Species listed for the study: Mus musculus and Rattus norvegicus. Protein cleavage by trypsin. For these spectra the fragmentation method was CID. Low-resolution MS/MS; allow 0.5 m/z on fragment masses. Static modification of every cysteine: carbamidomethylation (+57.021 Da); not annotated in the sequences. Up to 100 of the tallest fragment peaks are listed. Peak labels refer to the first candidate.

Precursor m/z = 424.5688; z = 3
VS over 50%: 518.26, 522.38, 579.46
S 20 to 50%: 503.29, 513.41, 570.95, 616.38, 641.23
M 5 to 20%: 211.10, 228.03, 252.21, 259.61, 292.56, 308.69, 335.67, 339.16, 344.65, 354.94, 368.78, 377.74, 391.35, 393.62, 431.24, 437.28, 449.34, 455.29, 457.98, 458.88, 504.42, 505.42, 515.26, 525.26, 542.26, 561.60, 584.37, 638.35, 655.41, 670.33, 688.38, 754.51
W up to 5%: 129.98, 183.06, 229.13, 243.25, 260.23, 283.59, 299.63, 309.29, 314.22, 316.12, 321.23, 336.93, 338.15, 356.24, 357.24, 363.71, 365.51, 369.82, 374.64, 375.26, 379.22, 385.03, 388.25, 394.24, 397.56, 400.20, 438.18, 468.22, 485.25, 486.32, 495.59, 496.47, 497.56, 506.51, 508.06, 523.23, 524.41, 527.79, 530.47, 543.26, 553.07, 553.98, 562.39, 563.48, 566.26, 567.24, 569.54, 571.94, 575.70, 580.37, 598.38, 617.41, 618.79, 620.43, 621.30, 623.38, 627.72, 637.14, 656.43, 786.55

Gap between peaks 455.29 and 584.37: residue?
For a gap of 129.08, the match is glutamate (E), with residue mass 129.04.

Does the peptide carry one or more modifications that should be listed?
No reportable modification.

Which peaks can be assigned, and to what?
y2	260.23
y4	431.24
y5	518.26
y7	688.38
y9^2	458.88
b2	228.03
b4	455.29
b5	584.37
b6	641.23
b7^2	377.74
y7-H2O	670.33
y7-H2O^2	335.67
b4-H2O	437.28

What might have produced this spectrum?
QVQVEGLSGNIK [high]